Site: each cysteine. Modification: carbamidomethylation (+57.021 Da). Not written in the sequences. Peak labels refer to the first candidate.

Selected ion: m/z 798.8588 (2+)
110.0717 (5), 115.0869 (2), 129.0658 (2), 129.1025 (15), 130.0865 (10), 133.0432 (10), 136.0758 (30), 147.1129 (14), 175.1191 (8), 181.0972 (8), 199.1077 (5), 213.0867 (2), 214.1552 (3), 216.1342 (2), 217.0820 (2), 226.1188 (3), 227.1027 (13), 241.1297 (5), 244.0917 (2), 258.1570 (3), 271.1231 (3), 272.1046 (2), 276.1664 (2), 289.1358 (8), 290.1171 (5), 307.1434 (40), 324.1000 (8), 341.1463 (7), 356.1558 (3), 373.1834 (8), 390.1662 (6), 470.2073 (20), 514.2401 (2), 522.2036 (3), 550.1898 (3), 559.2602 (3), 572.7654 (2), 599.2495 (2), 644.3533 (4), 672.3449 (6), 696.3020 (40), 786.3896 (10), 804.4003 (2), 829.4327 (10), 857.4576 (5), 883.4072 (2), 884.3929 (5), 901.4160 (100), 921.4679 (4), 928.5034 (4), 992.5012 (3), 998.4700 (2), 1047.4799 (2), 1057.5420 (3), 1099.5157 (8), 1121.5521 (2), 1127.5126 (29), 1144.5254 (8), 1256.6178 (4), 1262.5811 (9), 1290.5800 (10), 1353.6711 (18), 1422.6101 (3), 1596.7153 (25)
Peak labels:
147.1129 y1
307.1434 y2
470.2073 y3
599.2495 y4
696.3020 y5
258.1570 b2
373.1834 b3
559.2602 b4
672.3449 b5
786.3896 b6
901.4160 b7
998.4700 b8
1127.5126 b9
1290.5800 b10
129.1025 y1-H2O
130.0865 y1-NH3
290.1171 y2-NH3
241.1297 b2-NH3
356.1558 b3-NH3
883.4072 b7-H2O
884.3929 b7-NH3
644.3533 a5
1099.5157 a9
1262.5811 a10
1596.7153 precursor
199.1077 internal-PE-CO
213.0867 internal-DP
227.1027 internal-PE
324.1000 internal-YC
390.1662 internal-PEY
133.0432 Imm-C(cam)
136.0758 Imm-Y
Putative peptide: TRDWLNDPEYCK (confidence 99%)
Calculated monoisotopic mass: 1595.7038 Da | Mass error: -0.5 ppm | Intensity explained: 77% | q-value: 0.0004 | Neutral mass: 1595.703 Da | Order not shown by the fragments: T1-R2

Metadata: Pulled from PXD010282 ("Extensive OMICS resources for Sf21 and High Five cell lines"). Organisms in this study: Spodoptera frugiperda and Trichoplusia ni. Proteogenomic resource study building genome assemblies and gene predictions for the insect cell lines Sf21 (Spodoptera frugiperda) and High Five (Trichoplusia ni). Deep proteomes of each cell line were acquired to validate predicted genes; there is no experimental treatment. Conditions of this sample: strain: Sf21; material: cells; extract: tryptic peptides, high pH reversed-phase prefractionated; method: MaxQuant Andromeda peak list, HCD FTMS. Protein cleavage by trypsin. Charge deconvolution was applied to those fragments whose charge was readable.